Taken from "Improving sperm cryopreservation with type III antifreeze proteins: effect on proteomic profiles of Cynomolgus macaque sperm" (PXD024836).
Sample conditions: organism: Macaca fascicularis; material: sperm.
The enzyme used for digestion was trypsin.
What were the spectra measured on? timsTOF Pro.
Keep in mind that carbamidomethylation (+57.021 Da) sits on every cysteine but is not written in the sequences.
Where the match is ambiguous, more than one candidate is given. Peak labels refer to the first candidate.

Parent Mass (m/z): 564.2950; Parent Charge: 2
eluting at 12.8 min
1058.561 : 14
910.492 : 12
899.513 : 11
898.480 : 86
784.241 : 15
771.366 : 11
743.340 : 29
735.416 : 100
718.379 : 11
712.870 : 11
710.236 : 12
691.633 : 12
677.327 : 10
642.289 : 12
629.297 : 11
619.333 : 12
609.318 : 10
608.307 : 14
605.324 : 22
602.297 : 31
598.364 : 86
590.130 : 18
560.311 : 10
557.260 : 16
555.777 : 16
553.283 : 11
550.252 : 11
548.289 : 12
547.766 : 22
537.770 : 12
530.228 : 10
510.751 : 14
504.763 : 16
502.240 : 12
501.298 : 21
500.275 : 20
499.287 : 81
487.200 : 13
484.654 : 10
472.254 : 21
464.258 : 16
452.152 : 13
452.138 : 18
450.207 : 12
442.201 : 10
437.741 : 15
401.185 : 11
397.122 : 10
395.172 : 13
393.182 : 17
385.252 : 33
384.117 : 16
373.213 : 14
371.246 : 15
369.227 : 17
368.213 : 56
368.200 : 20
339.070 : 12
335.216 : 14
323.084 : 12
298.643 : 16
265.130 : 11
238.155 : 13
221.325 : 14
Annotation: [(385.25, "y3+"), (598.36, "y5+"), (735.42, "y6+"), (368.21, "y6++"), (898.48, "y7+"), (530.23, "b4+"), (629.30, "b5+"), (743.34, "b6+"), (502.24, "a4+"), (555.78, "parent-NH3++")]
Potential peptides:
#1 TQYHVNPLR (prob. 0.99)
Modifications: none | Calculated monoisotopic mass: 1126.5883 Da | Precursor mass error: -11.4 ppm | Specificity: one end was not made by the enzyme